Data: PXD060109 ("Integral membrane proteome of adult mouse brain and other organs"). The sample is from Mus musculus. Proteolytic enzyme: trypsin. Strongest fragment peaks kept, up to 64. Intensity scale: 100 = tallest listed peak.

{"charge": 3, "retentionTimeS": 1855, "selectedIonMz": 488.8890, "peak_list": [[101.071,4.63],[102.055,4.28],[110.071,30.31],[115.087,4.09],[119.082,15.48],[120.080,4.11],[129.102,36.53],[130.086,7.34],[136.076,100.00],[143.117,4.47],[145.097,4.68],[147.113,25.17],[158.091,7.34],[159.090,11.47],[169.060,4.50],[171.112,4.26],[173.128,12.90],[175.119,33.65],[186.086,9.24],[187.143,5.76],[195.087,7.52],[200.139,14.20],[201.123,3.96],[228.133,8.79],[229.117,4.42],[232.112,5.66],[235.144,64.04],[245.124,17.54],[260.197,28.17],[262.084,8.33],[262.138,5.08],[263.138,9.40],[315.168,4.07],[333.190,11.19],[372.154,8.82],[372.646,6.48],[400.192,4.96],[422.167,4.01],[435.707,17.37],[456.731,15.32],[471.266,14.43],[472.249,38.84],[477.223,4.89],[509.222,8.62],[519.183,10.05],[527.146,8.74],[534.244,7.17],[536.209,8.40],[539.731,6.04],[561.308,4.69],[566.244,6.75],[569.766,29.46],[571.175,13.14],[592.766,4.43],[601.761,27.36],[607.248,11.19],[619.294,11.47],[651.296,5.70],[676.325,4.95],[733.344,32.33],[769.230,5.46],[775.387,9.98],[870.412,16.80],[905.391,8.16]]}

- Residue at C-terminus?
  Arginine, written R.

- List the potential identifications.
  * YVANM(+15.99)HGDETVGR, 0.99

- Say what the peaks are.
  175.119 = y1, 676.325 = y6, 733.344 = y7, 870.412 = y8, 435.707 = y8++, 509.222 = y9++, 566.244 = y10++, 601.761 = y11++, 651.296 = y12++, 263.138 = b2, 158.091 = y1-NH3, 477.223 = y9-CH4SO++, 534.244 = y10-CH4SO++, 569.766 = y11-CH4SO++, 592.766 = y11-H2O++, 619.294 = y12-CH4SO++, 245.124 = b2-H2O, 235.144 = a2, 143.117 = int VA-CO, 171.112 = int VA, 173.128 = int TV-CO, 186.086 = int AN, 195.087 = int HG, 201.123 = int TV, 262.084 = int NM(+15.99), 102.055 = immonium E, 110.071 = immonium H, 136.076 = immonium Y

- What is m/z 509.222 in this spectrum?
  m/z 509.222 corresponds to y9++, i.e. the last 9 residues (MHGDETVGR), charge 2+.

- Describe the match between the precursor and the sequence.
  Error in ppm: -0.8 (calculated m/z 488.8894).

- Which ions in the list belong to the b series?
  b2.